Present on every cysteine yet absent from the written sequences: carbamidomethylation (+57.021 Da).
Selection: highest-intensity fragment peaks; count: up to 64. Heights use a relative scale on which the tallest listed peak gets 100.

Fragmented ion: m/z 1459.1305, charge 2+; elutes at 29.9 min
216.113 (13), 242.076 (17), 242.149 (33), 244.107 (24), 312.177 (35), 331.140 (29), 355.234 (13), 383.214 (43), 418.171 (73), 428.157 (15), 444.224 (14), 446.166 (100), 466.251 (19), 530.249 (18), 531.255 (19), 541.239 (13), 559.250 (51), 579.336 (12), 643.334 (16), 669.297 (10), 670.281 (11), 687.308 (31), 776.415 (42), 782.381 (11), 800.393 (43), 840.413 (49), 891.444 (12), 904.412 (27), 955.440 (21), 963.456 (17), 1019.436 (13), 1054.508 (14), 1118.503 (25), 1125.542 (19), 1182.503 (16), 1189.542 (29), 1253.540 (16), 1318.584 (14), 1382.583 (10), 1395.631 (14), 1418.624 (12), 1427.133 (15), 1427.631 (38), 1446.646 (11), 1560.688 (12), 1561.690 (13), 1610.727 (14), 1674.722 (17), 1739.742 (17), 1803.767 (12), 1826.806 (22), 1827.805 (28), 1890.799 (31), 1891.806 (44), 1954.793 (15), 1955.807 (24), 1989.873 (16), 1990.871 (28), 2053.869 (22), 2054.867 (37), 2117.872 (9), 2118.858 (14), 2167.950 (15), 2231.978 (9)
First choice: DSGWIQLYSENNQEAYDNM[+15.9949]LM[+15.9949]AHR - firm, 99%
Molecular formula: C123H181N35O44S2 | Precursor error: +0.7 ppm | Intensity explained: 77% | Cleavages seen: 14 of 23 | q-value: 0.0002 | From protein: Pyruvate flavodoxin/ferredoxin oxidoreductase domain protein (Cthe_2392, A3DI15) | Position in protein: 129-152 | Protein's organism: Acetivibrio thermocellus
Annotated peaks: 242.076: b3-18, 312.177: y2, 331.140: SGW internal, 355.234: IQL internal, 383.214: y3, 418.171: a4, 428.157: b4-18, 444.224: SGWI internal, 446.166: b4, 466.251: y4-64, 530.249: y4, 531.255: a5, 541.239: b5-18, 559.250: b5, 579.336: y5-64, 643.334: y5, 669.297: b6-18, 670.281: b6-17, 687.308: b6, 782.381: b7-18, 800.393: b7, 840.413: y7-64, 904.412: y7, 955.440: y8-64, 963.456: b8, 1019.436: y8, 1118.503: y9-64, 1182.503: y9, 1189.542: y10-64, 1253.540: y10, 1318.584: y11-64, 1382.583: y11, 1427.133: precursor-64^2, 1427.631: precursor-64^2 iso1, 1446.646: y12-64, 1560.688: y13-64, 1561.690: y13-64 iso1, 1674.722: y14-64, 1803.767: y15-64, 1890.799: y16-64, 1891.806: y16-64 iso1, 1954.793: y16, 1955.807: y16 iso1, 2053.869: y17-64, 2054.867: y17-64 iso1, 2117.872: y17, 2118.858: y17 iso1

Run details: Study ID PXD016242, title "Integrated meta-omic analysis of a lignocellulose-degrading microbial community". Experimental condition: organism: SEM1b microbial consortium (Ruminiclostridium thermocellum, Coprothermobacter proteolyticus, Methanothermobacter thermautotrophicus and others); material: cells from culture; medium: spruce cellulose medium; time: 18 h. Enzyme used for proteolysis: trypsin. Setup: Q Exactive, HCD.